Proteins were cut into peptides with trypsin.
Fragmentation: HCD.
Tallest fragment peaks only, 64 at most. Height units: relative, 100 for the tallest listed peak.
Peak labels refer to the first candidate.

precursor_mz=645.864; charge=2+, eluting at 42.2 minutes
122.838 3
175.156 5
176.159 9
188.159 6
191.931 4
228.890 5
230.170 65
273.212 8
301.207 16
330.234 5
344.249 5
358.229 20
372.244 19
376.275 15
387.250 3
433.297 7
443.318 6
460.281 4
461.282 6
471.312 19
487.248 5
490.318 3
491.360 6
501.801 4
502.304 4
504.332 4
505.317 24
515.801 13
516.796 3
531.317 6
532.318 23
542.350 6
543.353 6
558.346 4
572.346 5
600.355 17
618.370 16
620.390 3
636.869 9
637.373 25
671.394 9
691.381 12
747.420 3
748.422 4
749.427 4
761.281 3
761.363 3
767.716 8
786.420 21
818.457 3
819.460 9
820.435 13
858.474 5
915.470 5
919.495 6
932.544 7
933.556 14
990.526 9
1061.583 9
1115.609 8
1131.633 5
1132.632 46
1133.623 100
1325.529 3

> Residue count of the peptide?
The peptide is 8 residues long.

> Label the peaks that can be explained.
y1 +K(tmt) 376.275, y2 +E 505.317, y4 +AD 691.381, y6 +VE 919.495, y7 +A 990.526, b1 +(tmt)-A 301.207, b2 +A 372.244, b3 +V 471.312, b4 +E 600.355, b5 +A 671.394, b6 +D 786.420, b7 +E 915.470, a1 273.212, a2 344.249, a3 443.318, parent-H2O++ 636.869, cleaved tag 230.170

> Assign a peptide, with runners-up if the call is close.
(tmt)-AAVEADEK(tmt)
Confidence: 0.90
Probable second peptide in the scan: (tmt)-QIAENAGK(tmt) [z=2] - y2 433.297, y3 504.332, b3 542.350, y5 747.420, y6 818.457